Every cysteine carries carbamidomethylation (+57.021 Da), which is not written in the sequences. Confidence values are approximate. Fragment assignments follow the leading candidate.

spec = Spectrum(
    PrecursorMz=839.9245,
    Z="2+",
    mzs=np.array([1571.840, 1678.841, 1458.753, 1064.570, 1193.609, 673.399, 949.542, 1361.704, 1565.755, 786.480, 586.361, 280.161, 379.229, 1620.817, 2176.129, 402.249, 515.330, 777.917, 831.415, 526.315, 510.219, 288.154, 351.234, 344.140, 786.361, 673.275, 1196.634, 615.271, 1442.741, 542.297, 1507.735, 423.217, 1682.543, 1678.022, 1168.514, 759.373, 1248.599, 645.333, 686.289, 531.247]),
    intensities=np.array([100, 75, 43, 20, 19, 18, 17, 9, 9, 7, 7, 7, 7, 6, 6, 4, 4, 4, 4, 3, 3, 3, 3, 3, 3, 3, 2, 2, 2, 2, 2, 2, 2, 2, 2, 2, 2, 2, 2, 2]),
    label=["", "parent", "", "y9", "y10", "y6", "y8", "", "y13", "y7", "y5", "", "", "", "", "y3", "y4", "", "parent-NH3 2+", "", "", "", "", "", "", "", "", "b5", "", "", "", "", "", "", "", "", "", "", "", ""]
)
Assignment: LP[Oxidation]CVEDYLSAILNR (more likely than not, 75%); alternatively anything else (less likely, 25%)
Neutral mass: 1677.834 Da

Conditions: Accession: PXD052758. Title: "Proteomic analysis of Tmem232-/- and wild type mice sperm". The sample was sourced from Mus musculus. Conditions of this sample: material: sperm from caudal epididymis; time: 8 weeks old; multiplexed genotypes: Tmem232 knockout and wild type. Cleavage enzyme: trypsin. Data were collected on timsTOF Pro. Fragment m/z values are singly charged equivalents where a charge could be assigned, and as recorded otherwise.